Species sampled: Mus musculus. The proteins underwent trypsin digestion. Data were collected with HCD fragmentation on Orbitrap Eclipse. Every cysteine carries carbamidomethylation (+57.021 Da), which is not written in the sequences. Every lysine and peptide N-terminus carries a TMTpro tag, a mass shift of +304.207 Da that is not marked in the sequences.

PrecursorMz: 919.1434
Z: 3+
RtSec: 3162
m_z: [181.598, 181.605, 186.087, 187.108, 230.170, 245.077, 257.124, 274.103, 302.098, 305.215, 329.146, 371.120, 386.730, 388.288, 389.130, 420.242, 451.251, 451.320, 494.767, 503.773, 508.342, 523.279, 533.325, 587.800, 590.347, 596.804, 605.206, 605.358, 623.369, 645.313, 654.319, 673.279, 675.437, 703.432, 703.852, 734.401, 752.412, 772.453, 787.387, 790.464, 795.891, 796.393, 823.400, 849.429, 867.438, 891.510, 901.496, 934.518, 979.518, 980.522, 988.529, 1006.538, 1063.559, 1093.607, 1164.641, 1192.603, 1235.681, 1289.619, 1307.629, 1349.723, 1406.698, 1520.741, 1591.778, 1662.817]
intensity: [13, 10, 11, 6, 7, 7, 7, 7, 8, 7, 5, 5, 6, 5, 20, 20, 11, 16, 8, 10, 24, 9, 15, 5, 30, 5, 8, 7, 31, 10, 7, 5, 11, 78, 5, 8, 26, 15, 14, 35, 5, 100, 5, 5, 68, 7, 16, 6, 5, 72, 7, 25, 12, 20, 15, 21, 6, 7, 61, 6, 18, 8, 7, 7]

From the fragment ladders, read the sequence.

Neutral precursor mass: 2754.408 Da, from m/z 919.1434 at charge 3+.

y series, C-terminal residue first, counted from water plus a proton (19.018):
y1 451.320: +432.302 = K(+304.21)
y2 508.342: +57.022 = G
y3 623.369: +115.027 = tentatively D
y4 752.412: +129.043 = E
y5 867.438: +115.026 = D
y6 980.522: +113.084 = L/I
y7 1093.607: +113.085 = L/I
y8 1164.641: +71.034 = A
y9 1235.681: +71.040 = A
y10 1349.723: +114.042 = N
Subtract the last y ion from the whole peptide (MH+): 1405.69 = a stretch of undetermined residues

b ions in order from the N-terminus, measured from a proton (1.007):
b1 420.242: +419.235 = D with the terminal +304.21
b2 533.325: +113.083 = L/I
b3 590.347: +57.022 = G
b4 703.432: +113.085 = L/I
b5 790.464: +87.032 = S
b7 1006.538: +216.074 = a gap (could be D + T, or E + S, in either order)
b8 1063.559: +57.021 = G
b9 1192.603: +129.044 = E
b10 1307.629: +115.026 = D
b11 1406.698: +99.069 = V
b12 1520.741: +114.043 = N
b13 1591.778: +71.037 = A
b14 1662.817: +71.039 = A

Result: DLGLS(216.074 Da)GEDVNAALLDE(115.027 Da)GK, incomplete where a mass is shown. Read L as L or I.

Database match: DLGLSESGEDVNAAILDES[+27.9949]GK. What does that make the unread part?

- ES: calculated 216.075, observed 216.074
- S[+27.9949]: calculated 115.027, observed 115.027
Its calculated mass is 2754.406 Da, and the precursor gives 2754.408.

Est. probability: 90%
Labelled peaks: 186.087 = int(NA); 245.077 = int(ED); 257.124 = int(NAA); 274.103 = int(ESG); 302.098 = int(GED); 305.215 = whole tag; 329.146 = int(DVN); 389.130 = int(SGED); 420.242 = b1; 451.320 = y1; 508.342 = y2; 533.325 = b2; 590.347 = b3; 605.358 = y3-H2O; 623.369 = y3; 675.437 = a4; 703.432 = b4; 734.401 = y4-H2O; 752.412 = y4; 772.453 = b5-H2O; 790.464 = b5; 849.429 = y5-H2O; 867.438 = y5; 901.496 = b6-H2O; 980.522 = y6; 988.529 = b7-H2O; 1006.538 = b7; 1063.559 = b8; 1093.607 = y7; 1164.641 = y8; 1192.603 = b9; 1235.681 = y9; 1289.619 = b10-H2O; 1307.629 = b10; 1349.723 = y10; 1406.698 = b11; 1520.741 = b12; 1591.778 = b13; 1662.817 = b14